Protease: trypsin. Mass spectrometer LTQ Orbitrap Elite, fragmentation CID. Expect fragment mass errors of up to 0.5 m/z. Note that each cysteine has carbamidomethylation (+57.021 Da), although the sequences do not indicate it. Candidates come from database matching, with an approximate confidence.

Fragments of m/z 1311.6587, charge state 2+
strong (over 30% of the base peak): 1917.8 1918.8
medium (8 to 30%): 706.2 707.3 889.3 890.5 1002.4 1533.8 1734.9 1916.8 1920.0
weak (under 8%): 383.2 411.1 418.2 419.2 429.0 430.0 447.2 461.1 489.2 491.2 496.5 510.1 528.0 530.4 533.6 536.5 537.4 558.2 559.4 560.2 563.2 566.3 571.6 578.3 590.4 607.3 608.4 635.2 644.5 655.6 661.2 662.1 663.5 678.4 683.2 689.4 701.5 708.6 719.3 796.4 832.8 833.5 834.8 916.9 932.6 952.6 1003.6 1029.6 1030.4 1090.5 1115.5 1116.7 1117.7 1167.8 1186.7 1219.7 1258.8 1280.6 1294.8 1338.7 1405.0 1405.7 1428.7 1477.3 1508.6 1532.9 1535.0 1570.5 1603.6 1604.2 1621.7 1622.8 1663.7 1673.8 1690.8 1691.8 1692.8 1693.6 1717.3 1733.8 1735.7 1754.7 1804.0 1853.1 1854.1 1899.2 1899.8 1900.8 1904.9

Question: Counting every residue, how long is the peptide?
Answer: 26 amino acid residues.

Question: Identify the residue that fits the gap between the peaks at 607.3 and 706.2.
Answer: Gap 98.9: valine (V), residue mass 99.1.

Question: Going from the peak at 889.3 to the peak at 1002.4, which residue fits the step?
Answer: Observed difference: 113.1. Matching residue: leucine or isoleucine (L/I). Residue mass: 113.1.

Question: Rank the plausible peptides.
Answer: FMQEAVPEGTGAM(+15.99)AAIIGLDDASIAK 0.90

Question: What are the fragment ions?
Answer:
- y4, 418.2
- y5, 489.2
- y7, 719.3
- y9, 889.3
- y10, 1002.4
- y11, 1115.5
- y12, 1186.7
- y16, 1532.9
- y18, 1690.8
- y20, 1916.8
- b5, 607.3
- b6, 706.2
- b17, 1733.8
- y20-17, 1899.8
- b6-17, 689.4
- a6, 678.4
- b5 M+1, 608.4
- y10 M+1, 1003.6
- y18 M+1, 1691.8
- y20-17 M+1, 1900.8

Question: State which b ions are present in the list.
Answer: b5, b6 and b17.

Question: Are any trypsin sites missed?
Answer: No.

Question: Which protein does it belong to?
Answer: Malonyl CoA-acyl carrier protein transacylase (fabD, P0AAI9), residues 120 to 145.